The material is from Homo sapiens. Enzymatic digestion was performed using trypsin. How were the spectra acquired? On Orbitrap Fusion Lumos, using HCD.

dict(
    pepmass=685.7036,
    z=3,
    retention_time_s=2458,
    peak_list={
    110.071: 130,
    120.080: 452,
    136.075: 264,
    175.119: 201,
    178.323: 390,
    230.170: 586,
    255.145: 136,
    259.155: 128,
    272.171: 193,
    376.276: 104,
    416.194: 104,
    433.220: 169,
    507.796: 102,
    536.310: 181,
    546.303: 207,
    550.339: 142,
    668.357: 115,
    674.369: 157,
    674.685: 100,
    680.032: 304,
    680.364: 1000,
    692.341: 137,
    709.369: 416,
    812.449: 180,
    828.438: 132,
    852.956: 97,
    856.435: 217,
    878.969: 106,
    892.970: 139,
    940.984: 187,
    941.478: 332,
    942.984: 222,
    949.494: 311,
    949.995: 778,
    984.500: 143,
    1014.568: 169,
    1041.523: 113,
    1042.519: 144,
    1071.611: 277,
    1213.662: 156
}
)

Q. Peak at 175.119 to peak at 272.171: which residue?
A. The residue matching the gap of 97.052 is proline (P), residue mass 97.053.

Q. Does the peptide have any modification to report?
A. Yes. The peptide carries the following: a TMT 6/10/11-plex tag on K13.

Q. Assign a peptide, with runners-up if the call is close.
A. RFELYFQGPSSNK(+229.16)PR - very high, 99%

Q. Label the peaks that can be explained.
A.
| m/z | ion |
|---|---|
| 120.080 | F immonium |
| 136.075 | Y immonium |
| 175.119 | y1 |
| 230.170 | whole tag |
| 255.145 | y2-NH3 |
| 272.171 | y2 |
| 416.194 | b3-NH3 |
| 433.220 | b3 |
| 507.796 | y7²⁺ |
| 536.310 | y8²⁺ |
| 546.303 | b4 |
| 680.032 | parent-NH3³⁺ |
| 692.341 | b5-NH3 |
| 709.369 | b5 |
| 828.438 | a6 |
| 856.435 | b6 |
| 940.984 | b14²⁺ |
| 941.478 | y14-NH3²⁺ |
| 949.995 | y14²⁺ |
| 984.500 | b7 |
| 1041.523 | b8 |
| 1042.519 | b8 13C |
| 1071.611 | y8 |

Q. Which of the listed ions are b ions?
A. b3, b4, b5, b6, b7, b8 and b14.

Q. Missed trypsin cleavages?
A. 1, namely after R1.

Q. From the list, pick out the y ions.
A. y1, y2, y7, y8 and y14.